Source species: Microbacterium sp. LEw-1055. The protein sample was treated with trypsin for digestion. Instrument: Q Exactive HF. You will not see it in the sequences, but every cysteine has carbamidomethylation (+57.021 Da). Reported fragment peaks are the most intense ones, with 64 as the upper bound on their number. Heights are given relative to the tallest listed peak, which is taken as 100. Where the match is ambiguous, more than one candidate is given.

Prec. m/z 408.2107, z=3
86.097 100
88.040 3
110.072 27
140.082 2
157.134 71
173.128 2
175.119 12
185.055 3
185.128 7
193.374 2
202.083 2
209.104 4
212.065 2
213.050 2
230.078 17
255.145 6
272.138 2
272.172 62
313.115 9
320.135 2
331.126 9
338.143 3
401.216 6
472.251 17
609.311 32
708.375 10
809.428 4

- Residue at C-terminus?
  R = arginine.

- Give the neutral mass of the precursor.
  1221.610 Da; that is (m/z − 1.00728) times 3.

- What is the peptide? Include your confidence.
  1. AIDNTVHAEPR [high]

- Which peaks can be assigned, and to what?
  175.119 y1, 272.172 y2, 401.216 y3, 472.251 y4, 609.311 y5, 708.375 y6, 809.428 y7, 185.128 b2, 255.145 y2-NH3, 157.134 a2, 202.083 DN-CO internal, 209.104 HA internal, 230.078 DN internal, 313.115 DNT-H2O internal, 320.135 HAE-H2O internal, 331.126 DNT internal, 338.143 HAE internal, 86.097 Imm-L/I, 88.040 Imm-D, 110.072 Imm-H